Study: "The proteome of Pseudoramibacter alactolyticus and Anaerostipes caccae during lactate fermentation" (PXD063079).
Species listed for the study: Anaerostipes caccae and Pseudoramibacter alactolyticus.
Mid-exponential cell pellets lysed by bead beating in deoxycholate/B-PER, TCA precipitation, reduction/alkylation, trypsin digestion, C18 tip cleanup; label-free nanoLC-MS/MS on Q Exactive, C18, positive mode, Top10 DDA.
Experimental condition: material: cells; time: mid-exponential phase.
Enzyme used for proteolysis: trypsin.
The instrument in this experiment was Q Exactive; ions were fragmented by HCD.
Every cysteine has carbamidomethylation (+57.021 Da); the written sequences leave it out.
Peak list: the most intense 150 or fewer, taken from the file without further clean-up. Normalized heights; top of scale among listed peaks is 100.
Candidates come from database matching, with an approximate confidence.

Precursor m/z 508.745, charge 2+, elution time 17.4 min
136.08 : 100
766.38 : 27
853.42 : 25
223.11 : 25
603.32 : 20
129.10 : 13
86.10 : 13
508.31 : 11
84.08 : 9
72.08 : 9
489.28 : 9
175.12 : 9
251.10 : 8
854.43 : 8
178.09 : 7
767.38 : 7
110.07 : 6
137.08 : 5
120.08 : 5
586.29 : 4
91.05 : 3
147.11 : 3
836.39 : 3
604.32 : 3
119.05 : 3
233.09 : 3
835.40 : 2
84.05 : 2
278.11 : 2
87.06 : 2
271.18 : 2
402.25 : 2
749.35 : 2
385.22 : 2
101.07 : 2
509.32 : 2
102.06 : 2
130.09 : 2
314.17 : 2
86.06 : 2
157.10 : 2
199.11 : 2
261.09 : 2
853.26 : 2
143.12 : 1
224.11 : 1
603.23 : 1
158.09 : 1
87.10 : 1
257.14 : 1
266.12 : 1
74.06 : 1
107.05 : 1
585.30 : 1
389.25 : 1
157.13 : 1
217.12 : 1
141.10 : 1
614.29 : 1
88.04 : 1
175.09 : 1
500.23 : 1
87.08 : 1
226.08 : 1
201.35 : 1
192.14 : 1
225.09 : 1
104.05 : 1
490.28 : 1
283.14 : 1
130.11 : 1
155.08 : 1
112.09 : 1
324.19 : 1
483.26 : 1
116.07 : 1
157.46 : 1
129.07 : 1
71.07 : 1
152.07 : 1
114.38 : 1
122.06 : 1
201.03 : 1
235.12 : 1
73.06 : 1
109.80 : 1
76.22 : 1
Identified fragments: 175.12 -> y1 +R, 402.25 -> y3 +NI, 489.28 -> y4 +S, 603.32 -> y5 +N, 766.38 -> y6 +Y, 853.42 -> y7 +S, 251.10 -> b2 +YS, 158.09 -> y1-NH3, 271.18 -> y2-NH3, 385.22 -> y3-NH3, 586.29 -> y5-NH3, 835.40 -> y7-H2O, 836.39 -> y7-NH3, 233.09 -> b2-H2O, 223.11 -> a2, 500.23 -> precursor-NH3++, 278.11 -> YN internal, 86.10 -> immonium L/I, 87.06 -> immonium N, 112.09 -> immonium R-NH3, 136.08 -> immonium Y, 87.10 -> immonium L/I M+1, 137.08 -> immonium Y M+1, 224.11 -> a2 M+1, 767.38 -> y6 M+1, 854.43 -> y7 M+1
Rank 1: YSYNSNIR, 0.99
Monoisotopic mass: 1015.4723 Da; Species: Anaerostipes caccae